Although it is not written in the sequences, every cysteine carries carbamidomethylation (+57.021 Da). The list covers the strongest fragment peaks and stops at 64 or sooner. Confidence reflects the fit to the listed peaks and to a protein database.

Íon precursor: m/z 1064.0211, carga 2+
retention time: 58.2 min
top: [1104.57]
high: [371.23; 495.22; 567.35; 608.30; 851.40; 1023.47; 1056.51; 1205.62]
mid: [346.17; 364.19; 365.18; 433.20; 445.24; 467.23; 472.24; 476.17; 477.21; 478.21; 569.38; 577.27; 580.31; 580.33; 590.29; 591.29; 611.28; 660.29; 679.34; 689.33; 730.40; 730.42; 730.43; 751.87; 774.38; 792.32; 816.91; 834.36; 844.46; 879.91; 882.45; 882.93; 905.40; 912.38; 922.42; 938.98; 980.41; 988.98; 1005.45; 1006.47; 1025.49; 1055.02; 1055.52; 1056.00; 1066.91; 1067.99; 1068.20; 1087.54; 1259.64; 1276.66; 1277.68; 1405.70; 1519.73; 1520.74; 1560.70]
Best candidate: YSIMINEATPYNYPVPVR
ID confidence: 0.99
Precursor mass error: -10.8 ppm; Intensity explained: 68%; Cleavages seen: 12 of 17; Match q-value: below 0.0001; Order not shown by the fragments: Y1-S2, P10-Y11, P14-V15, P16-R18
Assigned peaks:
346.17,b3-H2O
364.19,b3
371.23,y3
433.20,internal ATPY
445.24,internal SIMI
467.23,a4
477.21,b4-H2O
495.22,b4
567.35,y5
580.31,a5
590.29,b5-H2O
608.30,b5
730.42,y6
751.87,y13-NH3^2
816.91,y14^2
834.36,b7-NH3
844.46,y7
851.40,b7
882.45,y15^2
905.40,b8-NH3
922.42,b8
938.98,y16^2
1005.45,b9-H2O
1023.47,b9
1055.02,precursor-H2O^2
1055.52,precursor-NH3^2
1087.54,y9-NH3
1104.57,y9
1205.62,y10
1259.64,y11-NH3
1276.66,y11
1405.70,y12
1519.73,y13
1560.70,b13

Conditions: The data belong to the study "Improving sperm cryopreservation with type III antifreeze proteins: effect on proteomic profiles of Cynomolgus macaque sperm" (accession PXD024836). Experimental condition: organism: Macaca fascicularis; material: sperm. Digested with trypsin. MS/MS acquired on timsTOF Pro.